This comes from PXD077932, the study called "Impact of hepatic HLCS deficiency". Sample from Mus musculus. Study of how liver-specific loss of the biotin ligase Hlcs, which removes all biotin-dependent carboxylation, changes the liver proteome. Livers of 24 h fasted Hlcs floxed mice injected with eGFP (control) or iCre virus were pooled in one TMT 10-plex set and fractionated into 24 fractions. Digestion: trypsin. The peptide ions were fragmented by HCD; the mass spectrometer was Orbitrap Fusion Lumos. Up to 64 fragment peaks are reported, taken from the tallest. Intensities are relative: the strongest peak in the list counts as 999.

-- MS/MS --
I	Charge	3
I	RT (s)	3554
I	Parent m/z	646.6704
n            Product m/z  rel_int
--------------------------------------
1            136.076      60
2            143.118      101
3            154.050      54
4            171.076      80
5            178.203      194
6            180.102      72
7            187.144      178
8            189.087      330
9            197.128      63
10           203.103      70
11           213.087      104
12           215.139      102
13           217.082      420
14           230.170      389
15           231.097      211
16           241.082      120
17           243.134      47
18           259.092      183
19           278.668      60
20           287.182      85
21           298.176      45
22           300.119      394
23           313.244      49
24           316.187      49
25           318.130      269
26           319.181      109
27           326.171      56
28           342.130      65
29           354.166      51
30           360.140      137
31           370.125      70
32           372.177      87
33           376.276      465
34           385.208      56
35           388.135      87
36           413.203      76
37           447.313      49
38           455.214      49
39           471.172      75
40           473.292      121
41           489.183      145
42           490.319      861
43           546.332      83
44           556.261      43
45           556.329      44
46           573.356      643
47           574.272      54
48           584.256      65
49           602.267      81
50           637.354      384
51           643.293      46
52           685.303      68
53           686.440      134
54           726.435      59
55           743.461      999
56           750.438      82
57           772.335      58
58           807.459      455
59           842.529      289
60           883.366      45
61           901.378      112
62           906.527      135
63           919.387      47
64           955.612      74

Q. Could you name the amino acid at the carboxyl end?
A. Lysine, i.e. K.

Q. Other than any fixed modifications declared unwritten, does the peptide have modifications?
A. Yes, the peptide bears oxidation on M13 and a TMT 6/10/11-plex tag on K15.

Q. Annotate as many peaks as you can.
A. 376.276: y1+ +K[+229.1629] | 490.319: y2+ +N | 637.354: y3+ +M[+15.9949] | 319.181: y3++ | 750.438: y4+ +L | 807.459: y5+ +G | 906.527: y6+ +V | 217.082: b2+ +SE | 318.130: b3+ +T | 919.387: b8+ | 473.292: y2-NH3+ | 573.356: y3-CH4SO+ | 287.182: y3-CH4SO++ | 686.440: y4-CH4SO+ | 743.461: y5-CH4SO+ | 842.529: y6-CH4SO+ | 955.612: y7-CH4SO+ | 300.119: b3-H2O+ | 413.203: b4-H2O+ | 643.293: b6-H2O+ | 772.335: b7-H2O+ | 901.378: b8-H2O+ | 189.087: a2+ | 187.144: internal TI-CO | 197.128: internal TI-H2O | 203.103: internal ET-CO | 213.087: internal ET-H2O | 215.139: internal TI | 231.097: internal ET | 241.082: internal EE-H2O | 243.134: internal EL | 259.092: internal EE | 298.176: internal TIT-H2O | 316.187: internal TIT | 342.130: internal TEE-H2O | 354.166: internal EEL-H2O | 360.140: internal TEE | 370.125: internal EEE-H2O | 372.177: internal EEL | 388.135: internal EEE | 489.183: internal TEEE | 230.170: tag ion

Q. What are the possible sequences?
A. SETITEEELVGLM[+15.9949]NK[+229.1629]
Confidence in the match: secure, 99%
Next best: -

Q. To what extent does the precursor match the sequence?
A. Compared with the calculated m/z (646.6695), the error amounts to +1.4 ppm.